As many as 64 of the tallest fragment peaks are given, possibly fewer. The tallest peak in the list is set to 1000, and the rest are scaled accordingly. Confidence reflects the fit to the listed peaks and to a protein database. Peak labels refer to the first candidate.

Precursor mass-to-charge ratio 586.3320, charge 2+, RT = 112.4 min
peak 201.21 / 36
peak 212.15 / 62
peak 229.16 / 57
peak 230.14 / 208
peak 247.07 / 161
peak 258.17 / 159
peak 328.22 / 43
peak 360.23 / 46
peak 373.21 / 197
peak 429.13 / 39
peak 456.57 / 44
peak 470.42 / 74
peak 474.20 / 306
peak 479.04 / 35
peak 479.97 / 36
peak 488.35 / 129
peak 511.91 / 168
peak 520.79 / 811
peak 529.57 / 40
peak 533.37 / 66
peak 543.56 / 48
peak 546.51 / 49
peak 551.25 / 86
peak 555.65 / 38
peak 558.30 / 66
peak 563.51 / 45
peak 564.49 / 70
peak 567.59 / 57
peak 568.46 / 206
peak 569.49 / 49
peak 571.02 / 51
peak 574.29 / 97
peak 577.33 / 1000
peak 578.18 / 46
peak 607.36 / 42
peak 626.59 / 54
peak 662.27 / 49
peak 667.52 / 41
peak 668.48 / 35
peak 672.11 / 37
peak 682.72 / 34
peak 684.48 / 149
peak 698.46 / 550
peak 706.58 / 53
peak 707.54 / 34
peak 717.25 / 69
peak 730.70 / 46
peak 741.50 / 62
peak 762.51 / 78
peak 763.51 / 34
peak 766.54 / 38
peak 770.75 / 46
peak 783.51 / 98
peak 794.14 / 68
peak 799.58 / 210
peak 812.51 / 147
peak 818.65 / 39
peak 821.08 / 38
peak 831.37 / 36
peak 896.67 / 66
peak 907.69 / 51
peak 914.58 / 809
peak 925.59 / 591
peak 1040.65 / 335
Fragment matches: 247.07: y2+ +DL | 360.23: y3+ +I | 488.35: y4+ +K | 698.46: y6+ +PI | 799.58: y7+ +T | 914.58: y8+ +D | 258.17: b2+ +(+57.02)-SL | 373.21: b3+ +D | 474.20: b4+ +T | 684.48: b6+ +PI | 812.51: b7+ +K | 925.59: b8+ +I | 1040.65: b9+ +D | 520.79: b9++ | 229.16: y2-H2O+ | 470.42: y4-H2O+ | 511.91: b9-H2O++ | 230.14: a2+ or y2-NH3+ | 577.33: prec-H2O++
Interpretation: (+57.02)-SLDTPIKIDL - likely, 70%

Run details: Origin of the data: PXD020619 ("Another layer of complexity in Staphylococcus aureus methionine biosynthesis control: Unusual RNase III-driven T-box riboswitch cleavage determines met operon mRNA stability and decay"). The sample was obtained from Staphylococcus aureus subsp. aureus str. Newman. The sample: strain: Newman; material: cells; medium: chemically defined medium without methionine; treatment: methionine addition after methionine deprivation; dose: 10 mM methionine; time: 60 min after methionine addition; method: Orbitrap Elite, label-free. Enzyme: trypsin. Fragment ions were generated by CID. Fragment tolerance: 0.5 m/z.